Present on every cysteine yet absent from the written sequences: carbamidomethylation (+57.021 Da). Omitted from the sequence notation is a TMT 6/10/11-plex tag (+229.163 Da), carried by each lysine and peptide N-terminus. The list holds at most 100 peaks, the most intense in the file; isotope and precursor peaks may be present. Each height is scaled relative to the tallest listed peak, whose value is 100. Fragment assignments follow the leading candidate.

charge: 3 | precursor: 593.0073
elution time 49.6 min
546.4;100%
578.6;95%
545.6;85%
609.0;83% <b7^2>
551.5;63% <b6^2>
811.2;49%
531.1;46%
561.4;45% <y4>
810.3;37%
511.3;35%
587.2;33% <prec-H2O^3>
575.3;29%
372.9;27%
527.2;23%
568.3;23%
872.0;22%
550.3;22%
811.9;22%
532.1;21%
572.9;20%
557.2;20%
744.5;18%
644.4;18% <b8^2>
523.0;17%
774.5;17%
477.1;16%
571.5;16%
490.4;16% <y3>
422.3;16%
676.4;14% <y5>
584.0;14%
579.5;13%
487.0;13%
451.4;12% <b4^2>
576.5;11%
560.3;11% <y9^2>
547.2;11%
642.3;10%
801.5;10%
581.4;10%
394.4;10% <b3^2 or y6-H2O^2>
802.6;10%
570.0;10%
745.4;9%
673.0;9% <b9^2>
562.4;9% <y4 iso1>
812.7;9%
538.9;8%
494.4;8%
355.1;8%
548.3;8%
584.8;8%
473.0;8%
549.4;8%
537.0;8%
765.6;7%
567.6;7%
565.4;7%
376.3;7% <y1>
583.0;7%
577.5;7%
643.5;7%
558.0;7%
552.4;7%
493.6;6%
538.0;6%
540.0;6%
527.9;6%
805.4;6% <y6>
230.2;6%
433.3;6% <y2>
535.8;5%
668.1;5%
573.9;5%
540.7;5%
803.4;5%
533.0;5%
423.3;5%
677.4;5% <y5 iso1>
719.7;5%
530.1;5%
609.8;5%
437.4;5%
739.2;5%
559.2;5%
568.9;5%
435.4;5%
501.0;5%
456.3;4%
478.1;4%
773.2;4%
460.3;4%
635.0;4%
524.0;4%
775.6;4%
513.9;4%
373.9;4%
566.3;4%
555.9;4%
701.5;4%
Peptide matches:
- AKENAEDAGGK (confidence 99%)
Elemental formula: C67[13C]12H132N17[15N]3O25 | Error: +0.8 ppm | Bond coverage: 8 of 10 | Organism: Homo sapiens | Precursor neutral mass: 1776.000 Da | Order taken from the database: A1-K2, E3-N4

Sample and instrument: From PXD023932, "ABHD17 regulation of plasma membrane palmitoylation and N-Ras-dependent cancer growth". The sample comes from Homo sapiens. Recorded for this sample: strain: OCI-AML3; material: cells. The protein sample was treated with trypsin for digestion. Fragmentation was carried out by CID. Low-resolution MS/MS; allow 0.5 m/z on fragment masses.